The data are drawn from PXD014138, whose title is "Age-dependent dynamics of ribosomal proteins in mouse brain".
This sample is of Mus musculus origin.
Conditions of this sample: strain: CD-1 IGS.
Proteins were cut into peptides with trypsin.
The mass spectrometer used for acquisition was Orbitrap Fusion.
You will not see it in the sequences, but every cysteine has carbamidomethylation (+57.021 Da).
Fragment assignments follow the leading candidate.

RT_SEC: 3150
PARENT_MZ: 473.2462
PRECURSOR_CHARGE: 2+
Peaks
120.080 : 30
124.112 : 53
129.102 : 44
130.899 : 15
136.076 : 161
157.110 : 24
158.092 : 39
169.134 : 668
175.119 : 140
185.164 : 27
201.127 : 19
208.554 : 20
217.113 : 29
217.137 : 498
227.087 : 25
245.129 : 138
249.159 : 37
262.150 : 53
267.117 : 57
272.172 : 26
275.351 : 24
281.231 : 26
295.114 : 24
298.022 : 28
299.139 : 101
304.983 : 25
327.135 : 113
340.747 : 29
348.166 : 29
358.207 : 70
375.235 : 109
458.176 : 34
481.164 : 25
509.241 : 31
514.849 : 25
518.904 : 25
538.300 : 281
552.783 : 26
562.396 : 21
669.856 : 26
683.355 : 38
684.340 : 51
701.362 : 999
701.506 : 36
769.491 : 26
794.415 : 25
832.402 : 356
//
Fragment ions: 175.12 y(1) +R; 262.15 y(2) +S; 375.24 y(3) +L; 538.30 y(4) +Y; 701.36 y(5) +Y; 832.40 y(6) +M; 245.13 b(2) +IM; 684.34 b(5) +YYL; 157.11 y(1)-H2O; 158.09 y(1)-NH3; 358.21 y(3)-NH3; 683.36 y(5)-H2O; 217.14 a(2); 299.14 internal YY-CO; 327.14 internal YY; 458.18 internal MYY; 136.08 imm. Y
Plausible peptides:
#1 IMYYLSR (confidence 99%)
Modifications: none | Precursor error: -1.2 ppm | Cleavages seen: 6 of 6 | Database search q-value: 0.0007 | Protein: Flavin-containing monooxygenase 5 (Fmo5, P97872) | Position in protein: 240-246 | Species: Mus musculus | Residues whose order the peaks leave open: none